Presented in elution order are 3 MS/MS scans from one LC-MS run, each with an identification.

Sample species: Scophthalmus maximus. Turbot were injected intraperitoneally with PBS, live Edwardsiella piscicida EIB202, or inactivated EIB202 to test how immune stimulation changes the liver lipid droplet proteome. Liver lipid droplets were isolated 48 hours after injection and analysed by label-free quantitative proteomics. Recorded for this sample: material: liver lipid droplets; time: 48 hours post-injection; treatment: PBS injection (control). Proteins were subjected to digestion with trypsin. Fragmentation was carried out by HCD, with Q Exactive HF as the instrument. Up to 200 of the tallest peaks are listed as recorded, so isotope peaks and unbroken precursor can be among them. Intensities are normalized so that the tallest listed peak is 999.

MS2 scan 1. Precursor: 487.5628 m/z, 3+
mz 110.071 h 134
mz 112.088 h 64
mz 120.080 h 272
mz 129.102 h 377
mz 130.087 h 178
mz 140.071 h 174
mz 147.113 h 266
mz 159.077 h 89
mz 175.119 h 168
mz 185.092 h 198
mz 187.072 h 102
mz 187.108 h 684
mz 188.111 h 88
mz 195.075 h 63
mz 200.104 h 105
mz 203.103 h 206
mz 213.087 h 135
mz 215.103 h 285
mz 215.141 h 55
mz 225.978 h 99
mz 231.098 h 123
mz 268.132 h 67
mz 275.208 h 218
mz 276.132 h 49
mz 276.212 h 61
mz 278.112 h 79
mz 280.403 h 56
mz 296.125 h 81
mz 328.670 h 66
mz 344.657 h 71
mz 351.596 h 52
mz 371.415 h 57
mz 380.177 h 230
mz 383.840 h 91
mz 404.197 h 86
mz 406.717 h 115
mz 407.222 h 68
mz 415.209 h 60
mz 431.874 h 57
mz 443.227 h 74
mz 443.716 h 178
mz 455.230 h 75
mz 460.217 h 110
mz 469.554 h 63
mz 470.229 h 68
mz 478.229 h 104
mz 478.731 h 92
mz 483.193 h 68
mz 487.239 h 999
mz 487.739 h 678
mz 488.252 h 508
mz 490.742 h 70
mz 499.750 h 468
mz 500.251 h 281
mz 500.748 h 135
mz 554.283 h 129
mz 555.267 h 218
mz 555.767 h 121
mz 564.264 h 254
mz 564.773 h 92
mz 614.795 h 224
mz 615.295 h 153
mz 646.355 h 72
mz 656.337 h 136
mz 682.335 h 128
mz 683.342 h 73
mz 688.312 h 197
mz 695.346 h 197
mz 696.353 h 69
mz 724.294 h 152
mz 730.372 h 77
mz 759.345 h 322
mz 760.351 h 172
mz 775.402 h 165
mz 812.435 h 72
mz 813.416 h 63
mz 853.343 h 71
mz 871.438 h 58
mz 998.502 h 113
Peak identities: [(147.113, "y1 +K"), (275.208, "y2 +K"), (656.337, "y5 +HED"), (328.670, "y5++"), (812.435, "y7 +GV"), (406.717, "y7++"), (499.750, "y9++ +GE"), (614.795, "y11++ +TE"), (231.098, "b2 +ET"), (129.102, "y1-H2O"), (130.087, "y1-NH3"), (187.108, "y3-NH3++"), (490.742, "y9-H2O++"), (555.267, "y10-H2O++"), (213.087, "b2-H2O"), (203.103, "a2"), (159.077, "EG-CO internal"), (187.072, "EG internal"), (110.071, "Imm-H"), (276.212, "y2 M+1"), (407.222, "y7++ M+1"), (500.251, "y9++ M+1"), (500.748, "y9++ M+2"), (555.767, "y10-H2O++ M+1"), (615.295, "y11++ M+1")]
Top hit: ETTEGEGVHEDKK via the M+2 peak, almost certain, 99%
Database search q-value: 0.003 | Residues whose order the peaks leave open: E1-T2, T3-E4, G5-E6, G7-V8, H9-D11

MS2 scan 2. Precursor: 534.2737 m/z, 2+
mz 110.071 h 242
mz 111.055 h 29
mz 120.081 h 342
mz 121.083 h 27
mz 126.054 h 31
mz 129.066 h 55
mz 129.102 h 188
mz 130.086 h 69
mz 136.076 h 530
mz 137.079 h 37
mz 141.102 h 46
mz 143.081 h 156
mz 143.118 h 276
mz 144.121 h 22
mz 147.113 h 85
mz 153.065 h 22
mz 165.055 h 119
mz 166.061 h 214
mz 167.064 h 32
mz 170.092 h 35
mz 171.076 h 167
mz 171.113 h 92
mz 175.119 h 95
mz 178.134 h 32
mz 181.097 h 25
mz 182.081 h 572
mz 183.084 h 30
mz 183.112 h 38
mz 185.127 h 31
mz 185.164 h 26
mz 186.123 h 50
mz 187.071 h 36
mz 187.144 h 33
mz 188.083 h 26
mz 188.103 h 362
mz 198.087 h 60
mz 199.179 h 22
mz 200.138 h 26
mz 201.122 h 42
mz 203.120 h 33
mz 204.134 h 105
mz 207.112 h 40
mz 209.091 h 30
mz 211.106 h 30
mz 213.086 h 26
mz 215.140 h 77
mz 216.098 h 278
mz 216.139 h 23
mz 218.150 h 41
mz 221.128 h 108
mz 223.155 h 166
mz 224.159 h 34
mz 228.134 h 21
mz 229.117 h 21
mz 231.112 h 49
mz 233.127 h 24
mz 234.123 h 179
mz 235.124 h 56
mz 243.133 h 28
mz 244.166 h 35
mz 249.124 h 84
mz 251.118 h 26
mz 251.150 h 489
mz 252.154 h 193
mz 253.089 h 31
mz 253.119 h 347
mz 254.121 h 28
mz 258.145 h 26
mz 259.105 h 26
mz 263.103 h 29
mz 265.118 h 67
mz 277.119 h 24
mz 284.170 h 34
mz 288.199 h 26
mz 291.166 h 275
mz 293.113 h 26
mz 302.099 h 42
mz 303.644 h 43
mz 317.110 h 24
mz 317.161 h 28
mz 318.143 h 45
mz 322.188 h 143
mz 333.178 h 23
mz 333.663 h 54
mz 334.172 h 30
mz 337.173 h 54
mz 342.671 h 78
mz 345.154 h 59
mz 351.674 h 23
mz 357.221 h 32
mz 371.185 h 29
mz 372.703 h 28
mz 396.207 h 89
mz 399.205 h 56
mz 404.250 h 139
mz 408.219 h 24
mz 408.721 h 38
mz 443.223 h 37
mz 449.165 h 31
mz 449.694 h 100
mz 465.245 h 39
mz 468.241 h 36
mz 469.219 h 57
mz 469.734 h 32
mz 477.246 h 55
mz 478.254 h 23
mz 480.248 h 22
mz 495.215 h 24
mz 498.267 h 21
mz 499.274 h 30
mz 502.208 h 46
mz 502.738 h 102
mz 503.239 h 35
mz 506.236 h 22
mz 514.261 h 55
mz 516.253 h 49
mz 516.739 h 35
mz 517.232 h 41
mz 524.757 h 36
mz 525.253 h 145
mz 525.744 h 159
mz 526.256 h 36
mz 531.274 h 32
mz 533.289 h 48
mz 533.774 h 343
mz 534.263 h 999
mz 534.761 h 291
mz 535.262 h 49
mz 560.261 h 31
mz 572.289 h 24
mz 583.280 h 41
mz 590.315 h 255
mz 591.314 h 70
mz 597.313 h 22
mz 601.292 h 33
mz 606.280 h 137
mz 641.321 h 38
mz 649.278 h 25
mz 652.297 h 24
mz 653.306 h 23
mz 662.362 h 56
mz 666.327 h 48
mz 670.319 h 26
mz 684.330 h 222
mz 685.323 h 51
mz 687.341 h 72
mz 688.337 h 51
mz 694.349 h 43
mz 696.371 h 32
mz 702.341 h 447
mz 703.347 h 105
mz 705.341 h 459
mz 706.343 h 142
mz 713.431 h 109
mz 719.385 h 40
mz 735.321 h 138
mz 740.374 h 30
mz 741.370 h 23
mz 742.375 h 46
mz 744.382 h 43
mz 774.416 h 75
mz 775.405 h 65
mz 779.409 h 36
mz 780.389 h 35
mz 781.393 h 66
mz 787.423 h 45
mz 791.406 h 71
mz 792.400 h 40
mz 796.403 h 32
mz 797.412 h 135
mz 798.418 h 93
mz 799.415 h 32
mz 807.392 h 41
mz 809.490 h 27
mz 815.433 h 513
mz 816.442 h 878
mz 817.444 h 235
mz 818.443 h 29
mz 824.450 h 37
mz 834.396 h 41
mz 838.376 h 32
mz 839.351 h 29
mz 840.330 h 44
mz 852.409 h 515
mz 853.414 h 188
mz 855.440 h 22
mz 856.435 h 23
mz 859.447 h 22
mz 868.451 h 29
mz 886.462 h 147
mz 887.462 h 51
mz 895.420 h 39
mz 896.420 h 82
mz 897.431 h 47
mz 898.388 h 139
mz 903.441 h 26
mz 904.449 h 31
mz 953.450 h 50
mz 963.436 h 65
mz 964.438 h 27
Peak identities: [(182.081, "y1 +Y"), (253.119, "y2 +A"), (443.223, "b4"), (514.261, "b5 +A"), (601.292, "b6 +S"), (702.341, "b7 +T"), (351.674, "b7++"), (815.433, "b8 +I"), (408.219, "b8++"), (886.462, "b9 +A"), (249.124, "b5-NH3++"), (583.280, "b6-H2O"), (684.330, "b7-H2O"), (342.671, "b7-H2O++"), (797.412, "b8-H2O"), (868.451, "b9-H2O"), (136.076, "Imm-Y"), (137.079, "Imm-Y M+1"), (183.084, "y1 M+1"), (254.121, "y2 M+1"), (703.347, "b7 M+1"), (798.418, "b8-H2O M+1"), (799.415, "b8-H2O M+2"), (887.462, "b9 M+1")]
Top hit: KQDAASTIAY, almost certain, 99%
Precursor error: +3.1 ppm | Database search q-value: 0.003 | Peptide ends: one end was not made by the enzyme | Residues whose order the peaks leave open: K1-A4

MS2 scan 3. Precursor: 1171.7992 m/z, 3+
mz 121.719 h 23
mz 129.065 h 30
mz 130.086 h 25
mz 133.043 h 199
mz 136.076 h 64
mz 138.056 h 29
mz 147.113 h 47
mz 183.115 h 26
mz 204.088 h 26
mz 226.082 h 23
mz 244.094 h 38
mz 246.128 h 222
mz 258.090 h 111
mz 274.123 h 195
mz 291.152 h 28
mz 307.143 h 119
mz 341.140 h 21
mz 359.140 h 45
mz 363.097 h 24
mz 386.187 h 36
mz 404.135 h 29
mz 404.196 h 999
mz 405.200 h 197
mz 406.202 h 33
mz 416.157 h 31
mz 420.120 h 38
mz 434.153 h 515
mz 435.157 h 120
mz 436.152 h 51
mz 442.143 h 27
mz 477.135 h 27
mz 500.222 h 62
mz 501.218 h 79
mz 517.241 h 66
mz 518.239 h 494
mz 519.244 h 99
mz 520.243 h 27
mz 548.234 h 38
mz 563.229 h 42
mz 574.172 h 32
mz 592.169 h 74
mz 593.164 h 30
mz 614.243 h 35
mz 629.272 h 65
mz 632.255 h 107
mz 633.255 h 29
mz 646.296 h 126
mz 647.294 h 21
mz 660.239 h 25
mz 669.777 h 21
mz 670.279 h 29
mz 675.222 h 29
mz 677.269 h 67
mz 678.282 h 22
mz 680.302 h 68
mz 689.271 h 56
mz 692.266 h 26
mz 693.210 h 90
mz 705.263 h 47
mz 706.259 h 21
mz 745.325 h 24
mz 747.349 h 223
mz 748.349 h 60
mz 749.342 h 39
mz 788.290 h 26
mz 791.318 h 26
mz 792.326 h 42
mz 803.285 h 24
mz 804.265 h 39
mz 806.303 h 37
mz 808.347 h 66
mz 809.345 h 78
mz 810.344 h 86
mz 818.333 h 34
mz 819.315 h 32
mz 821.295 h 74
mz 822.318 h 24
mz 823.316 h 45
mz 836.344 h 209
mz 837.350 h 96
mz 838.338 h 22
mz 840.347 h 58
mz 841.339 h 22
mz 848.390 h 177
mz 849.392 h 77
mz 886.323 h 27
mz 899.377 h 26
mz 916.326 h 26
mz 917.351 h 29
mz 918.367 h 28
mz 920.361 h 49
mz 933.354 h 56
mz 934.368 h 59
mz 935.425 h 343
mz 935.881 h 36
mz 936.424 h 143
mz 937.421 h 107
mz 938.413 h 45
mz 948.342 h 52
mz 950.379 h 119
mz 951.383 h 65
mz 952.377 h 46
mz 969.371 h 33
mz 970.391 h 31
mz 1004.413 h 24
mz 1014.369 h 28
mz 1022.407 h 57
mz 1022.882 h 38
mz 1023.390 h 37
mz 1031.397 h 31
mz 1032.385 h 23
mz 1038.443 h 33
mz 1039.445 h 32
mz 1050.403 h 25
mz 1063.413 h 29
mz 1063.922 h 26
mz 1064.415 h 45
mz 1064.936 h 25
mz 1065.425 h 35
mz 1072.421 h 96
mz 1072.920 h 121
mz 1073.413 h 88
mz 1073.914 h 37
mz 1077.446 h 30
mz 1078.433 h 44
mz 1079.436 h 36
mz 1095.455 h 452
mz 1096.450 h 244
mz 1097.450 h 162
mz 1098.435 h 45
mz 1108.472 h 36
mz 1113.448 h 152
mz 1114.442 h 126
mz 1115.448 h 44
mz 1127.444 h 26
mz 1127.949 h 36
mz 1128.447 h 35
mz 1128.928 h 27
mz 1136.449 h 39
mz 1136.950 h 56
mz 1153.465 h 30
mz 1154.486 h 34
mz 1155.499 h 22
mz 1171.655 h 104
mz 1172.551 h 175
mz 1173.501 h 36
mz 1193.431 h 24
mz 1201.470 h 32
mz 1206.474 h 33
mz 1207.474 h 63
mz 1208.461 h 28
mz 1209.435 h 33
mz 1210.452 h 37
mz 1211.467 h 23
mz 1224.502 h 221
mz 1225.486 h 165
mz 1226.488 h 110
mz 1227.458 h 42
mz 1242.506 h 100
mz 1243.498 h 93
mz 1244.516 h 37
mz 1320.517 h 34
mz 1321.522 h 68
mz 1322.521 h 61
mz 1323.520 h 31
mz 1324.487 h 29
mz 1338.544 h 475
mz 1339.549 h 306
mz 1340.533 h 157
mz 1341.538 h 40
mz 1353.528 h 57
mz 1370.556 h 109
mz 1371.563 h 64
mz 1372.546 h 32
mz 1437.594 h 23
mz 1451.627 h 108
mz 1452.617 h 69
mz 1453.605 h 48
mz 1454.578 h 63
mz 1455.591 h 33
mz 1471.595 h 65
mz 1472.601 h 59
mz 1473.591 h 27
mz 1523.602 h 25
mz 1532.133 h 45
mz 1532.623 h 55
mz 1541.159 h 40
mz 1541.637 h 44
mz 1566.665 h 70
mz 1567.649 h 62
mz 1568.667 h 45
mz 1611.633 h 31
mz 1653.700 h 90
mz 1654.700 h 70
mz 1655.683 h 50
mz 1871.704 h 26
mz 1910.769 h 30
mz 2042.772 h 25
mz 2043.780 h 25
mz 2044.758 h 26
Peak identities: [(147.113, "y1 +K"), (307.143, "y2 +C[Carbamidomethyl]"), (404.196, "y3 +P"), (518.239, "y4 +N"), (646.296, "y5 +Q"), (747.349, "y6 +T"), (848.390, "y7 +T"), (935.425, "y8 +S"), (1095.455, "y9 +C[Carbamidomethyl]"), (548.234, "y9++"), (1224.502, "y10 +E"), (1338.544, "y11 +N"), (669.777, "y11++"), (1451.627, "y12 +I"), (1566.665, "y13 +D"), (1653.700, "y14 +S"), (935.881, "y16++ +GC[Carbamidomethyl]"), (2042.772, "y18 +N[Deamidated]G"), (1072.421, "y19++ +T"), (1136.449, "y20++ +Q"), (274.123, "b2 +C[Carbamidomethyl]L"), (434.153, "b3 +C[Carbamidomethyl]"), (632.255, "b5 +PT"), (689.271, "b6 +G"), (836.344, "b7 +F"), (950.379, "b8 +N"), (1113.448, "b9 +Y"), (1242.506, "b10 +E"), (1370.556, "b11 +Q"), (1471.595, "b12 +T"), (130.086, "y1-NH3"), (386.187, "y3-H2O"), (501.218, "y4-NH3"), (629.272, "y5-NH3"), (1077.446, "y9-H2O"), (1078.433, "y9-NH3"), (1206.474, "y10-H2O"), (1207.474, "y10-NH3"), (1320.517, "y11-H2O"), (1321.522, "y11-NH3"), (1063.413, "y19-H2O++"), (1127.444, "y20-H2O++"), (1611.633, "y28-H2O++"), (614.243, "b5-H2O"), (818.333, "b7-H2O"), (933.354, "b8-NH3"), (1353.528, "b11-NH3"), (1454.578, "b12-NH3"), (2044.758, "b18-H2O"), (133.043, "a1"), (246.128, "a2"), (808.347, "a7"), (226.082, "NE-H2O internal"), (244.094, "NE internal"), (258.090, "C[Carbamidomethyl]P internal"), (359.140, "C[Carbamidomethyl]PT internal"), (363.097, "C[Carbamidomethyl]SD internal"), (416.157, "C[Carbamidomethyl]PTG internal"), (420.120, "GC[Carbamidomethyl]SD internal"), (517.241, "PTGFN internal"), (680.302, "PTGFNY internal"), (136.076, "Imm-Y"), (405.200, "y3 M+1"), (406.202, "y3 M+2"), (435.157, "b3 M+1"), (519.244, "y4 M+1"), (520.243, "y4 M+2"), (633.255, "b5 M+1"), (647.294, "y5 M+1"), (670.279, "y11++ M+1"), (748.349, "y6 M+1"), (837.350, "b7 M+1"), (849.392, "y7 M+1"), (936.424, "y8 M+1"), (937.421, "y8 M+2"), (951.383, "b8 M+1"), (1063.922, "y19-H2O++ M+1"), (1064.415, "y19-H2O++ M+2"), (1072.920, "y19++ M+1"), (1073.413, "y19++ M+2"), (1073.914, "y19++ M+3"), (1079.436, "y9-NH3 M+1"), (1096.450, "y9 M+1"), (1097.450, "y9 M+2"), (1114.442, "b9 M+1"), (1115.448, "b9 M+2"), (1127.949, "y20-H2O++ M+1"), (1128.447, "y20-H2O++ M+2"), (1136.950, "y20++ M+1"), (1243.498, "b10 M+1"), (1322.521, "y11-NH3 M+1"), (1323.520, "y11-NH3 M+2"), (1339.549, "y11 M+1"), (1371.563, "b11 M+1"), (1455.591, "b12-NH3 M+1"), (1472.601, "b12 M+1"), (1654.700, "y14 M+1"), (2043.780, "y18 M+1")]
Top hit: C[Carbamidomethyl]LC[Carbamidomethyl]PTGFNYEQTN[Deamidated]GGC[Carbamidomethyl]SDINEC[Carbamidomethyl]STTQNPC[Carbamidomethyl]K, highly likely, 85%
Precursor error: +2.1 ppm | Residues whose order the peaks leave open: C1-L2, P4-T5, N13-G14, G15-C16